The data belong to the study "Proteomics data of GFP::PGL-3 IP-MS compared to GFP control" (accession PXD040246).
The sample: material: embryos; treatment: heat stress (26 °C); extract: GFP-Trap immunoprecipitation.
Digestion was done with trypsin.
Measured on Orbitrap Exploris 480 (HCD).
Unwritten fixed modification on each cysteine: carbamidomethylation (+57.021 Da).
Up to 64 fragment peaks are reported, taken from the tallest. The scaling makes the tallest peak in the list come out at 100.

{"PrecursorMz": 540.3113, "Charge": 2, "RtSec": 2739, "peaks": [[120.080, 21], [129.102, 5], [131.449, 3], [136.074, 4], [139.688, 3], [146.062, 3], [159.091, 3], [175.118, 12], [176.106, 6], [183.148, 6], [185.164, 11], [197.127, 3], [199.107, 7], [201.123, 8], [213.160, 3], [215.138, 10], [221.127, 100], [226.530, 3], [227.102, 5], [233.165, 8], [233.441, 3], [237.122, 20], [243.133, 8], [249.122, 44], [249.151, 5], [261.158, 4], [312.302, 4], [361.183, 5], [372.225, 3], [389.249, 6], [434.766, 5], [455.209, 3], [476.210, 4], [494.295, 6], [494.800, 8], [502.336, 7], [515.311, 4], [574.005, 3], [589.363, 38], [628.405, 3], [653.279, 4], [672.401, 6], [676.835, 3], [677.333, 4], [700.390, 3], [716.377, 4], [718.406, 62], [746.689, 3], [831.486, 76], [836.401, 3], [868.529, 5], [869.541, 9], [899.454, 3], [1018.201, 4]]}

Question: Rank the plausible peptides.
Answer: {"TFIESITLR": 0.90}

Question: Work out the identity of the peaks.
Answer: 221.127 = a2+ | 831.486 = y7+ | 718.406 = y6+ | 249.122 = b2+ | 589.363 = y5+ | 120.080 = immonium F | 175.118 = y1+ | 215.138 = int(IT) | 243.133 = int(IE) | 233.165 = int(FI-CO) | 201.123 = int(SI) | 502.336 = y4+ | 389.249 = y3+ | 261.158 = int(FI) | 372.225 = y3-NH3+ | 700.390 = y6-H2O+ | 197.127 = int(IT-H2O)